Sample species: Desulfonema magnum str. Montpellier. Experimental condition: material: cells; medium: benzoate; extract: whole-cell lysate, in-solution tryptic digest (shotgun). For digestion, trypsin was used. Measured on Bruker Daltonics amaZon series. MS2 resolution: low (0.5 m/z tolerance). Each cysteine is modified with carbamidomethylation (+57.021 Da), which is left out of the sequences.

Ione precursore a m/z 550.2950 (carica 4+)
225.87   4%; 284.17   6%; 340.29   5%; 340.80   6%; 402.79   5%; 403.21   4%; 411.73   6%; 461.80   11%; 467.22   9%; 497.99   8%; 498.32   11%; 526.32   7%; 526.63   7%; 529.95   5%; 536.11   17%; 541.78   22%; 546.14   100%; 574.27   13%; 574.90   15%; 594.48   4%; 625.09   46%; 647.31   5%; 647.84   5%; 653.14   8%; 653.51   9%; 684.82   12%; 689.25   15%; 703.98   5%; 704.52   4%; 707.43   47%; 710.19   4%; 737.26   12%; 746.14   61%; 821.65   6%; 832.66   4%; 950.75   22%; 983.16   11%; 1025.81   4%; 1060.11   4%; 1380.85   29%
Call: AGLRPVLNETMEEGTPDKLK (confidence 90%)
Theoretical neutral mass: 2197.1413 Da | Mass error: +4.4 ppm | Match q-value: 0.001 | Taxon: Desulfonema magnum | Precursor neutral mass: 2197.151 Da
Peak annotations:
498.32,y13³⁺
526.63,b10²⁺
546.14,prec-H2O⁴⁺
574.27,y10²⁺
594.48,b6
625.09,y11²⁺
653.14,y17³⁺
684.82,b19³⁺ or y18-H2O³⁺
689.25,y12²⁺
707.43,b7
737.26,y13-H2O²⁺
746.14,y13²⁺
821.65,b8
950.75,b9